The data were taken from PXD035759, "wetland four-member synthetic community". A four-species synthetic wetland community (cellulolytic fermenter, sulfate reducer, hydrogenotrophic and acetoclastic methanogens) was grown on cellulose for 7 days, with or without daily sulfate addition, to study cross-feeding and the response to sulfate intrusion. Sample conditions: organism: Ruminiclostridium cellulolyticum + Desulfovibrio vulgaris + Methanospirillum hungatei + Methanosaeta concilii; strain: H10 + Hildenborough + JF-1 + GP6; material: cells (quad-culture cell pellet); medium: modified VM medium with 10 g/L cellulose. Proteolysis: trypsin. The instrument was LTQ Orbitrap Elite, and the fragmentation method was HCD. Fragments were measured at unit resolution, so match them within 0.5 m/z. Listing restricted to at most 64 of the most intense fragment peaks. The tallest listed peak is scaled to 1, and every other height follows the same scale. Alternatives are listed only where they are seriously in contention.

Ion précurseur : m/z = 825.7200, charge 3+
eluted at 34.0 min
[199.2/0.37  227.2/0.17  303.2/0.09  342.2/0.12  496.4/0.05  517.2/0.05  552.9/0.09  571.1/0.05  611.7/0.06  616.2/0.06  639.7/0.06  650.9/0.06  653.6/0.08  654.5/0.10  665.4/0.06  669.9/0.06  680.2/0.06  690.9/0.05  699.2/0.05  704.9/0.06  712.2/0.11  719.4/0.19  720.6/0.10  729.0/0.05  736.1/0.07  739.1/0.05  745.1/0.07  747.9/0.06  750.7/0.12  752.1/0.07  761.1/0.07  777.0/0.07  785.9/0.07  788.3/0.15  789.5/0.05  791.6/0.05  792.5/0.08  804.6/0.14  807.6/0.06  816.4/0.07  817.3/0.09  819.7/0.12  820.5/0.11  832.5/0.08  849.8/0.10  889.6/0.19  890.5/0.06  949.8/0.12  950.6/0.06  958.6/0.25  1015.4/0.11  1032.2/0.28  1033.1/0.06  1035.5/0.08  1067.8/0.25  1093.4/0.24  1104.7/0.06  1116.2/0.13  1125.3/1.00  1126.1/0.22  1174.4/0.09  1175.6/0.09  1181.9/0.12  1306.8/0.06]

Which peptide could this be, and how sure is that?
{"LLDAM[+15.9949]W[+31.9898]NNYSDSKGISTVEQR": "90%"}

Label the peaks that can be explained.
[(303.2, "y2+"), (719.4, "y6+"), (832.5, "y7+"), (889.6, "y8+"), (1104.7, "y10+"), (552.9, "y10++"), (1306.8, "y12+"), (792.5, "y14++"), (849.8, "y15++"), (958.6, "y16++"), (1032.2, "y17++"), (1067.8, "y18++"), (712.2, "y18+++"), (1125.3, "y19++"), (750.7, "y19+++"), (1181.9, "y20++"), (788.3, "y20+++"), (227.2, "b2+"), (342.2, "b3+"), (1116.2, "y19-H2O++"), (199.2, "a2+"), (819.7, "precursor-H2O+++"), (720.6, "y6+ 13C"), (890.5, "y8+ 13C")]

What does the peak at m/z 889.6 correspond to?
It is y8+ at m/z 889.6: the last 8 residues (GISTVEQR), charge 1+.

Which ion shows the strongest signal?
Peak at m/z 1125.3, assigned y19++: the last 19 residues (DAMWNNYSDSKGISTVEQR), charge 2+.

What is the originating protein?
Endoglucanase F (celCCF, P37698, Ruminiclostridium cellulolyticum), residues 553 to 573.

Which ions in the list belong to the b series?
b2 and b3.